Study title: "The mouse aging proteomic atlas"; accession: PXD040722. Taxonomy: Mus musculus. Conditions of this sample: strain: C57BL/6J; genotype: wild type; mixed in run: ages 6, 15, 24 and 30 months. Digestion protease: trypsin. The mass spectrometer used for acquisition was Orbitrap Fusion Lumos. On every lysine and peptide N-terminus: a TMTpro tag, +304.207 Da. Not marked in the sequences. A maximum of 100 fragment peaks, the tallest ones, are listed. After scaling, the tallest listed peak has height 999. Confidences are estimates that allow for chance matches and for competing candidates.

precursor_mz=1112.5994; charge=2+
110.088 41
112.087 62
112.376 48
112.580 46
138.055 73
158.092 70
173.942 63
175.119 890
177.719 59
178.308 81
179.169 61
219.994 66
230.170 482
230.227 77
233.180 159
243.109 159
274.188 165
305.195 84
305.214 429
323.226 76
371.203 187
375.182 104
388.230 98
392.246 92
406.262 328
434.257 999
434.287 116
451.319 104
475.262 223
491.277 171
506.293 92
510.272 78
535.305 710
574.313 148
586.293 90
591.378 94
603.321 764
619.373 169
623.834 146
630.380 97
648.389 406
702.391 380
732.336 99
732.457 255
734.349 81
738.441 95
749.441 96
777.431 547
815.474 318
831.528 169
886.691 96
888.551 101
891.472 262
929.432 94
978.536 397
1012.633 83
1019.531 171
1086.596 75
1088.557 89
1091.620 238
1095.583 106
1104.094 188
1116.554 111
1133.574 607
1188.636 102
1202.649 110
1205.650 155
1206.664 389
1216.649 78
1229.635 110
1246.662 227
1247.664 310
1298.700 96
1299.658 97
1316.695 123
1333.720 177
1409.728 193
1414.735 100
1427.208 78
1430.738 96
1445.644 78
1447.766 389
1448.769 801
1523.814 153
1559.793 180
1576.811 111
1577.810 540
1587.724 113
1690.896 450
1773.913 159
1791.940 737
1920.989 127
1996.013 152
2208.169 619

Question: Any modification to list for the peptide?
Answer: Nope.

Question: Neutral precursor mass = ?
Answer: Subtract 1.00728 from the m/z and multiply the result by 2: 2223.184 Da.

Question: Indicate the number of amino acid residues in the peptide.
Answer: It has 17 residues.

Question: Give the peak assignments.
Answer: y1 (175.119) | y2 (274.188) | y3 (388.230) | y4 (475.262) | y6 (603.321) | y7 (702.391) | y8 (815.474) | y9 (978.536) | y10 (1091.620) | y12 (1333.720) | y13 (1447.766) | y14 (1576.811) | b1 (434.257) | b2 (535.305) | b3 (648.389) | b4 (777.431) | b5 (891.472) | b6 (1019.531) | b7 (1133.574) | b8 (1246.662) | b9 (1409.728) | y1-NH3 (158.092) | y3-NH3 (371.203) | y6-NH3 (586.293) | y11-NH3 (1188.636) | y12-NH3 (1316.695) | y13-NH3 (1430.738) | y14-NH3 (1559.793) | y16-NH3 (1773.913) | b3-H2O (630.380) | b7-NH3 (1116.554) | b8-NH3 (1229.635) | a1 (406.262) | a4 (749.441) | precursor-NH3^2 (1104.094) | int. NQ (243.109) | R-NH3 immonium (112.087) | tag ion (305.214) | b8 M+1 (1247.664)

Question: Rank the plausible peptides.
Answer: ETLENQNLYLVGASNVR
Conf.: confident

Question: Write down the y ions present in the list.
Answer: y1, y2, y3, y4, y6, y7, y8, y9, y10, y12, y13 and y14.